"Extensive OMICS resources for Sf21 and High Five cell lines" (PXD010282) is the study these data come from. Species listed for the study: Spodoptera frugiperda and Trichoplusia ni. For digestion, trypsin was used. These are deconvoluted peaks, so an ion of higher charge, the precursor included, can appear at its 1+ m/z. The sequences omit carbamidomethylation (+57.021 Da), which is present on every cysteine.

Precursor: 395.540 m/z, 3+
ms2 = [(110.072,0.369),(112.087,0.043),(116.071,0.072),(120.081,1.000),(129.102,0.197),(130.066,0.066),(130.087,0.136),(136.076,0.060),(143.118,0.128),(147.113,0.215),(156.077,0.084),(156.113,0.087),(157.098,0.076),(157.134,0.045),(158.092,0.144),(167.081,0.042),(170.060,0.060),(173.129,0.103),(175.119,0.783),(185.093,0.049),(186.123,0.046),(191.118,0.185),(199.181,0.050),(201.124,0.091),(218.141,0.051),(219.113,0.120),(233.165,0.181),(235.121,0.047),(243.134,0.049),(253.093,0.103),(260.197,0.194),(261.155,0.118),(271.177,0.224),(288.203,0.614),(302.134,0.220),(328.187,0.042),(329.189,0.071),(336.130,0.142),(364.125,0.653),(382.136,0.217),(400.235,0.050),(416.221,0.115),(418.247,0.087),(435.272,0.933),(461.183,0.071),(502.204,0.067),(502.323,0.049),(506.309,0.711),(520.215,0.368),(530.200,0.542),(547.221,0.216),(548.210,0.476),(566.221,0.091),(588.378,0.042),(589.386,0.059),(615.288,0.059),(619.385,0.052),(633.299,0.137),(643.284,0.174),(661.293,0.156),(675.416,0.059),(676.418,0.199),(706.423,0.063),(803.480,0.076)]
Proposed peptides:
  EDHPSLAFLR (confident)
Elemental formula: C53H81N15O16; Share of listed intensity explained: 63%; Cleavages seen: 7 of 9; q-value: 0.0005; Residues the ladder does not order: E1-H3
What each peak is: {"120.081": "F immonium", "435.272": "y3", "175.119": "y1", "506.309": "y4", "364.125": "b3-H2O", "288.203": "y2", "548.210": "b5-H2O", "110.072": "H immonium", "271.177": "y2-NH3", "382.136": "b3", "191.118": "int(AF-CO)", "661.293": "b6-H2O", "158.092": "y1-NH3", "219.113": "int(AF)", "253.093": "int(DH)", "173.129": "int(SL-CO)", "566.221": "b5", "201.124": "int(SL)", "418.247": "y3-NH3", "157.098": "int(PS-CO)", "803.480": "y7", "461.183": "b4-H2O", "706.423": "y6", "218.141": "y3^2", "185.093": "int(PS)", "235.121": "int(HP)", "112.087": "R-NH3 immonium", "167.081": "int(PS-H2O)"}